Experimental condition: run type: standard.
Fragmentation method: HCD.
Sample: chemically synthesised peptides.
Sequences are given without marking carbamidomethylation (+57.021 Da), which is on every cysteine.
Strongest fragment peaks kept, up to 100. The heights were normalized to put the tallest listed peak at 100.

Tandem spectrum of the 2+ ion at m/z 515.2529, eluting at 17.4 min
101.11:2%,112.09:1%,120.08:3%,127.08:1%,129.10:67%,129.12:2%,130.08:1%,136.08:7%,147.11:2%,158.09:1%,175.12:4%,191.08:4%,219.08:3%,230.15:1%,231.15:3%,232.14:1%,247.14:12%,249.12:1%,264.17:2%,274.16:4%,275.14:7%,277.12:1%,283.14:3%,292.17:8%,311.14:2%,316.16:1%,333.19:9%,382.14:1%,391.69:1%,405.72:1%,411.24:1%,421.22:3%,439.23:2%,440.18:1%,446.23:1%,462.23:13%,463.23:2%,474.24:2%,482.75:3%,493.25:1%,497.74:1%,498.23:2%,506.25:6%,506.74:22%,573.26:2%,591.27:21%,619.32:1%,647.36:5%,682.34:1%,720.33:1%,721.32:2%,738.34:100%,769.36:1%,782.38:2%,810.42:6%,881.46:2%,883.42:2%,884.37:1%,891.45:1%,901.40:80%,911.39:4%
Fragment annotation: 175.12 y1 +R; 232.14 y2 +G; 333.19 y3 +T; 462.23 y4 +E; 591.27 y5 +E; 738.34 y6 +F; 901.40 y7 +Y; 292.17 b2 +KY; 439.23 b3 +F; 158.09 y1-NH3; 316.16 y3-NH3; 573.26 y5-H2O; 720.33 y6-H2O; 721.32 y6-NH3; 884.37 y7-NH3; 274.16 b2-H2O; 275.14 b2-NH3; 421.22 b3-H2O; 101.11 a1; 264.17 a2; 411.24 a3; 506.25 p-H2O++; 506.74 p-NH3++; 249.12 internal FE-CO; 277.12 internal FE; 283.14 internal YF-CO; 311.14 internal YF; 112.09 R-NH3 immonium; 120.08 F immonium; 136.08 Y immonium
Likeliest peptide: KYFEETGR
Est. probability: 99%
Modified residues: none | Formula: C46H68N12O15 | Mass error: -1.4 ppm | Share of listed intensity explained: 69% | Stretches of unproven order: none